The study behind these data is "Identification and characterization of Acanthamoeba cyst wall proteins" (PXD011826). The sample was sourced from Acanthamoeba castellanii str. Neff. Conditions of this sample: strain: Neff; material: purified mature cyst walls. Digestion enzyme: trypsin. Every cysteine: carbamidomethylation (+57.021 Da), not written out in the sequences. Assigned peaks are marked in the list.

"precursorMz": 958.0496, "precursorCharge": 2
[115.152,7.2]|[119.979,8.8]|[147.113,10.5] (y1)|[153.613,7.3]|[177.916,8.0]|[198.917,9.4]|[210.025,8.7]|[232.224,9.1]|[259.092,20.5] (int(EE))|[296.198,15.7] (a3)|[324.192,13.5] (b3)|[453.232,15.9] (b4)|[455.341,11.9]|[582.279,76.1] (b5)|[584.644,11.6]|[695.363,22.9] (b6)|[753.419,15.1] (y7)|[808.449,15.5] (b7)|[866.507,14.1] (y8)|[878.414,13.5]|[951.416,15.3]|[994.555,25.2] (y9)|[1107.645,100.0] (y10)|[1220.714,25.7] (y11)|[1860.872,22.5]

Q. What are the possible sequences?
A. (pyro)-QLVEELILQLHEIGAVK (confidence 99%)

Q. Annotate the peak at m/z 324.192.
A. Peak m/z 324.192 -> b3: the first 3 residues (QLV), charge 1+.

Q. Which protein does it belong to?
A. Uridine 5'-monophosphate synthase (ACA1_269680, L8H501), residues 21 to 37.

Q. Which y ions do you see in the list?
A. y1, y7, y8, y9, y10 and y11.

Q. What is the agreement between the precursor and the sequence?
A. +1.1 ppm, based on a calculated m/z of 958.0486.